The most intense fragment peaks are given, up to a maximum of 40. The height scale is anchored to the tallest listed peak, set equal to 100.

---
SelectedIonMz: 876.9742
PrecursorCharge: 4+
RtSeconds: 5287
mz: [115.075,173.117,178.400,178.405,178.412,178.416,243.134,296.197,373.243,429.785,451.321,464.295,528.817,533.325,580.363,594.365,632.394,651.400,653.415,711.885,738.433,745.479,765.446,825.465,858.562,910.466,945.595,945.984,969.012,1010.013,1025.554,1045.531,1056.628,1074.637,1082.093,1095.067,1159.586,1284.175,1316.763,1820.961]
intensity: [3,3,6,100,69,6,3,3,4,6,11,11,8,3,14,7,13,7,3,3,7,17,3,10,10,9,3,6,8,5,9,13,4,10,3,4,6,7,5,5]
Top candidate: (tmtpro)-DLVLLSEIEVAQANDIISSTEISSAEK(tmtpro) + a sodium ion in place of a proton (+21.982 Da) (site open), probability 90%
Protein: Microtubule-associated protein 4 (MAP4, P27816) | Location: 409-435 | Neutral mass: 3503.868 Da
Marked peaks: 451.321 (y1), 533.325 (b2), 580.363 (y2), 632.394 (b3), 651.400 (y3), 738.433 (y4), 745.479 (b4), 825.465 (y5), 858.562 (b5), 910.466 (y14++), 945.595 (b6), 945.984 (y15++), 1010.013 (y16++), 1045.531 (y17++), 1056.628 (b7-H2O), 1074.637 (b7), 1095.067 (y18++), 1159.586 (y19++), 1316.763 (b9)

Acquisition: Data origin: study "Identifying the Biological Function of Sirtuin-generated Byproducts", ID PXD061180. Organism: Homo sapiens. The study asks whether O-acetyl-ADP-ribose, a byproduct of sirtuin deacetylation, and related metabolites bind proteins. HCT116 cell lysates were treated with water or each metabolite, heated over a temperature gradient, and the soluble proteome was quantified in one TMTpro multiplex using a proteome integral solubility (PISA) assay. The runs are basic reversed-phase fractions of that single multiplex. Recorded for this sample: strain: HCT116; material: cell lysate; extract: soluble fraction after 48-58 °C heat gradient; multiplexed treatments: water control, O-acetyl-ADP-ribose, ADP-ribose, nicotinamide, NAD, AMP (1 mM each). Digestion of the proteins employed trypsin. Note that the data were acquired on Orbitrap Fusion Lumos with HCD fragmentation.